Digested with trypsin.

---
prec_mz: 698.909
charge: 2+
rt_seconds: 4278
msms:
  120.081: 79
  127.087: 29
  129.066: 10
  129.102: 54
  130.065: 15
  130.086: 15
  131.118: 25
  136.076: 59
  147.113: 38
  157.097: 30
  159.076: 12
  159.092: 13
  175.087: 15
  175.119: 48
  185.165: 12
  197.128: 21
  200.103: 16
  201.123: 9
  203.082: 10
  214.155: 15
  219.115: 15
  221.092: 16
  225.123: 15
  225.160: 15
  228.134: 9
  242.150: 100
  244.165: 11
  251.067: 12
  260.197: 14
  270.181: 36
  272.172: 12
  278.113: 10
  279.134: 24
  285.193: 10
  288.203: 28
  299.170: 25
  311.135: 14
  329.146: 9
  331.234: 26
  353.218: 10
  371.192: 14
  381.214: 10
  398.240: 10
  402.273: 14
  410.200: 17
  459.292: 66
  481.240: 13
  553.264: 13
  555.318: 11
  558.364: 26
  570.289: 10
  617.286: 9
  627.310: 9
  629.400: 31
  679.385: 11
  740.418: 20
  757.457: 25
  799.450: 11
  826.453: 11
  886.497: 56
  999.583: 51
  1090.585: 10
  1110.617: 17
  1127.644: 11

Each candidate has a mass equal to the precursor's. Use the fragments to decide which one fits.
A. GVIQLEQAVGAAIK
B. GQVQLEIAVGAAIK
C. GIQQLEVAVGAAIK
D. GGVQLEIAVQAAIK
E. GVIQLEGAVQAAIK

Selected: A, GVIQLEQAVGAAIK.

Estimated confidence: near certain
Peaks accounted for: 147.11 -> y1, 260.20 -> y2, 331.23 -> y3, 402.27 -> y4, 459.29 -> y5, 558.36 -> y6, 629.40 -> y7, 757.46 -> y8, 886.50 -> y9, 999.58 -> y10, 1127.64 -> y11, 157.10 -> b2, 270.18 -> b3, 398.24 -> b4, 130.09 -> y1-NH3, 1110.62 -> y11-NH3, 555.32 -> y11-H2O²⁺, 381.21 -> b4-NH3, 129.10 -> a2, 200.10 -> int GAA, 228.13 -> int AVG, 299.17 -> int QAV, 311.14 -> int EQA-H2O, 329.15 -> int EQA, 371.19 -> int QLE